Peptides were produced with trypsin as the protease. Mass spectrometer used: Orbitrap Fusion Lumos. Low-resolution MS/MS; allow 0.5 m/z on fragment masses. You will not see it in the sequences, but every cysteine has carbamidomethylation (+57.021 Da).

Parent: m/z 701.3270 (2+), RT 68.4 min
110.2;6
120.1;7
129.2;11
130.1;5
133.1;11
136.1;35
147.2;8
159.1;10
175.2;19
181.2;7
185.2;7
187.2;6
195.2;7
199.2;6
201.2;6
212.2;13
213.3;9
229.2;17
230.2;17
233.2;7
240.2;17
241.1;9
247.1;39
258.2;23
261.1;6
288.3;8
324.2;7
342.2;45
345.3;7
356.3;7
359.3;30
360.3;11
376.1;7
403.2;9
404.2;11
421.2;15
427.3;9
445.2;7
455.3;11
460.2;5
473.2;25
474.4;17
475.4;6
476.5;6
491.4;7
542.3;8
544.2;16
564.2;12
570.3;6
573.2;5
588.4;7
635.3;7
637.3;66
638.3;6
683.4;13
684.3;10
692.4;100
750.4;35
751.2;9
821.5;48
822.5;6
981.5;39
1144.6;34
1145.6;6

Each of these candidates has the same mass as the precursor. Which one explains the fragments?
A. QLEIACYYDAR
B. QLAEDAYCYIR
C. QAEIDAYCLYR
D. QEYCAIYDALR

Answer: D

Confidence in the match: very strong, 99%
Fragment assignments: 136.1 (imm Y), 175.2 (y1), 230.2 (a2), 240.2 (b2-H2O), 258.2 (b2), 288.3 (y2), 342.2 (y3-NH3), 359.3 (y3), 360.3 (y3 M+1), 403.2 (b3-H2O), 404.2 (b3-NH3), 421.2 (b3), 474.4 (y4), 475.4 (y4 M+1), 491.4 (y8++), 564.2 (b4-NH3), 635.3 (b5-NH3), 637.3 (y5), 638.3 (y5 M+1), 692.4 (prec-H2O++), 750.4 (y6), 751.2 (y6 M+1), 821.5 (y7), 822.5 (y7 M+1), 981.5 (y8), 1144.6 (y9), 1145.6 (y9 M+1)